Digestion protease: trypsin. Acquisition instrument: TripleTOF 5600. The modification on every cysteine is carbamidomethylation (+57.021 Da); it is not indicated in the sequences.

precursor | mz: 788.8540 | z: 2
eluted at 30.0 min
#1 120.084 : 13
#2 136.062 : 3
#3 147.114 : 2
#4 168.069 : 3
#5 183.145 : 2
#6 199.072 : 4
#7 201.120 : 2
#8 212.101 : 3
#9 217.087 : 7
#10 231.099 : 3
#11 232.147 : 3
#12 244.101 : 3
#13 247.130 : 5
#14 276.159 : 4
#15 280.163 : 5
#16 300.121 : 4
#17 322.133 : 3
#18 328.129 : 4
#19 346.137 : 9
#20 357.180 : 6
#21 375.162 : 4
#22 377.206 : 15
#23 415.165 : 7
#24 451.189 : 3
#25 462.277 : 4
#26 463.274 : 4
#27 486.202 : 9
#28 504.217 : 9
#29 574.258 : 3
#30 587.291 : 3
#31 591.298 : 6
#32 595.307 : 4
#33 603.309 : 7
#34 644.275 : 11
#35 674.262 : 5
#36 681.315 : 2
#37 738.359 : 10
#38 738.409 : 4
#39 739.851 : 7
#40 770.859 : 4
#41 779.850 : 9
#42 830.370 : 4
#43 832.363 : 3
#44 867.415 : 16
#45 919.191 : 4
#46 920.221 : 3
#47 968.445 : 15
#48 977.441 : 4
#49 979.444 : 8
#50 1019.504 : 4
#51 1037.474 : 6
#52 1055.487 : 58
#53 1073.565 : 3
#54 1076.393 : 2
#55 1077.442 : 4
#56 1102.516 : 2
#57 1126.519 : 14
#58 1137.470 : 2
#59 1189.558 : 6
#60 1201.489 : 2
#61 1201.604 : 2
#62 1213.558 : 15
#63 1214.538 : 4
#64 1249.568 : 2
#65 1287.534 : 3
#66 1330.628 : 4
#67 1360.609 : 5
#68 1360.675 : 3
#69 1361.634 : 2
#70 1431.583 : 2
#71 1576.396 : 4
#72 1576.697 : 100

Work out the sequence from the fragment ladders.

The 2+ precursor at m/z 788.8540 corresponds to a neutral mass of 1575.693 Da.

For the y series, read from the C-terminus and start from water plus a proton (19.018):
y1 147.114: +128.096 = K
y2 276.159: +129.045 = E
y3 377.206: +101.047 = T
y5 591.298: +214.092 = a gap (could be D + V, in either order)
y6 738.359: +147.061 = F
y7 867.415: +129.056 = E
y8 968.445: +101.030 = T
y9 1055.487: +87.042 = S
y10 1126.519: +71.032 = A
y11 1213.558: +87.039 = S
y12 1360.609: +147.051 = F
Step from the final y ion to the whole peptide (MH+): 216.09 = a gap (could be D + T, or E + S, in either order)

That gives [216.09]FSASTEF[214.092]TEK; these steps do not settle the rest.

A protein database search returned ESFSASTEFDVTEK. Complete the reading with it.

216.09: ES, 216.075 by calculation
214.092: DV, 214.095 by calculation
Total: 1575.694 Da calculated, 1575.693 Da from the precursor.

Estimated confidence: high, 99%
Labelled peaks:
- 120.084: F immonium
- 147.114: y_1
- 199.072: b_2-H2O
- 231.099: internal TE
- 276.159: y_2
- 346.137: b_3-H2O
- 377.206: y_3
- 451.189: b_4
- 504.217: b_5-H2O
- 591.298: y_5
- 738.359: y_6
- 779.850: p-H2O++
- 867.415: y_7
- 968.445: y_8
- 1037.474: y_9-H2O
- 1055.487: y_9
- 1126.519: y_10
- 1213.558: y_11
- 1360.609: y_12
- 1576.697: p